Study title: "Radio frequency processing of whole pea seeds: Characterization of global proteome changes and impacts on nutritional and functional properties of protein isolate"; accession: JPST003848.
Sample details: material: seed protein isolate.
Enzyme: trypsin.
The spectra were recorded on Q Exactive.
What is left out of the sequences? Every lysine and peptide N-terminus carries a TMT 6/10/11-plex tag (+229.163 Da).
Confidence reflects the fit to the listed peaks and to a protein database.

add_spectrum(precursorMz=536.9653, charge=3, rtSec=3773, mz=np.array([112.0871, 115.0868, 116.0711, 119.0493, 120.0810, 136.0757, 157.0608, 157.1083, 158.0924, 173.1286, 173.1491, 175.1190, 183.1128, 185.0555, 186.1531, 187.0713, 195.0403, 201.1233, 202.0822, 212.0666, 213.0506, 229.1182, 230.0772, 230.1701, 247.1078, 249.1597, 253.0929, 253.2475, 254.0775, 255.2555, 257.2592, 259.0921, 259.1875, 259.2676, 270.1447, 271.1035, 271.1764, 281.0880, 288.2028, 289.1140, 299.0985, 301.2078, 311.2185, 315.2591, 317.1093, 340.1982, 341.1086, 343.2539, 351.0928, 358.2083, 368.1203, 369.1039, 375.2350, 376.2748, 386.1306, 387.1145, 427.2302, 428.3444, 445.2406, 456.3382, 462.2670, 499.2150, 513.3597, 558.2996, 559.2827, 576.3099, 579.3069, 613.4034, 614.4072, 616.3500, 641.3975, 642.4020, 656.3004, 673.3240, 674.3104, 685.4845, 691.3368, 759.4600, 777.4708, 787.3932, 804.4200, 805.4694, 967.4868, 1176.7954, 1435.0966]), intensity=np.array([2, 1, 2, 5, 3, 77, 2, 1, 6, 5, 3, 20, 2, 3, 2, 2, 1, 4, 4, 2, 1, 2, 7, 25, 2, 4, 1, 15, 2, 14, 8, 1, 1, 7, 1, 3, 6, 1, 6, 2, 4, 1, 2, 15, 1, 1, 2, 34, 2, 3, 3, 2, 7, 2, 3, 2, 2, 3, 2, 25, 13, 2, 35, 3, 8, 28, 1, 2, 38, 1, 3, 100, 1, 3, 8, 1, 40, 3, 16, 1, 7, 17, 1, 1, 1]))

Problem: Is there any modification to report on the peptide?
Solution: The answer is no.

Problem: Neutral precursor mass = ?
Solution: In daltons, 1607.874, from (m/z − 1.00728) × 3.

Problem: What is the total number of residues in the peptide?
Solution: 12 residues in total.

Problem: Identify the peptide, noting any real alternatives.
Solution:
1. LLGEYLDNSSIR (confident, 99%)

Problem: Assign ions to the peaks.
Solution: 112.09 Imm-R-NH3, 136.08 Imm-Y, 157.11 y1-H2O, 158.09 y1-NH3, 173.13 internal SI-CO, 175.12 y1, 183.11 internal SI-H2O, 187.07 internal GE, 201.12 internal SI, 202.08 internal NS, 229.12 internal LD, 230.08 internal DN, 230.17 intact tag, 271.10 internal NSS-H2O, 271.18 y2-NH3, 288.20 y2, 289.11 internal NSS, 299.10 internal DNS-H2O, 315.26 a1, 317.11 internal DNS, 343.25 b1, 358.21 y3-NH3, 375.24 y3, 428.34 a2, 445.24 y4-NH3, 456.34 b2, 462.27 y4, 513.36 b3, 558.30 y5-H2O, 559.28 y5-NH3, 576.31 y5, 614.41 a4, 642.40 b4, 673.32 y6-H2O, 674.31 y6-NH3, 691.34 y6, 777.47 a5, 787.39 y7-NH3, 804.42 y7, 805.47 b5, 967.49 y8